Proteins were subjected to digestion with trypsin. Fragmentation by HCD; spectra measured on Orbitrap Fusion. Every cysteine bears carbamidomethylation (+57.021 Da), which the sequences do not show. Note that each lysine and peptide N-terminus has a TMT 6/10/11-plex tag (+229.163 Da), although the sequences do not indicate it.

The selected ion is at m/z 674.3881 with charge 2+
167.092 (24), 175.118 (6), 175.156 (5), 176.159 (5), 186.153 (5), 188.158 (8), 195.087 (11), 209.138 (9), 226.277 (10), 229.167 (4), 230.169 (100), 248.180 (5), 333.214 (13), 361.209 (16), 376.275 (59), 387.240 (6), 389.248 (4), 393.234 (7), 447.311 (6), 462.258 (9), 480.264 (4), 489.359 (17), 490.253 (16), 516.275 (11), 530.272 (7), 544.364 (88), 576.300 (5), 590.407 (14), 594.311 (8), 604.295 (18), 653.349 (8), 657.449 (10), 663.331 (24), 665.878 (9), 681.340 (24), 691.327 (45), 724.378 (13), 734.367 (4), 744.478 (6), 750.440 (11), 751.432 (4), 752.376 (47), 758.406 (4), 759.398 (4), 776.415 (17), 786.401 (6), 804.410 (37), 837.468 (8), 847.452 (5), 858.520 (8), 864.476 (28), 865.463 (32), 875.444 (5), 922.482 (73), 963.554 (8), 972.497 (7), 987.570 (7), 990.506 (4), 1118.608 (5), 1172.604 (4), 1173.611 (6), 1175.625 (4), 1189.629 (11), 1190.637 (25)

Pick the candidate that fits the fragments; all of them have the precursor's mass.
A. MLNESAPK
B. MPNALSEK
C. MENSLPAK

Final answer: C, MENSLPAK. Matched fragment ions of the b and y series: 7 for A, 4 for B and 13 for C.

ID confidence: 0.99
Fragment annotation:
ion	m/z
whole tag	230.169
a1	333.214
b1	361.209
y1	376.275
y2	447.311
a2	462.258
b2	490.253
y3	544.364
a3	576.300
b3	604.295
y4	657.449
a4	663.331
precursor-17^2+	665.878
b4	691.327
y5	744.478
a5	776.415
b5-18	786.401
b5	804.410
y6	858.520
b7	972.497
y7	987.570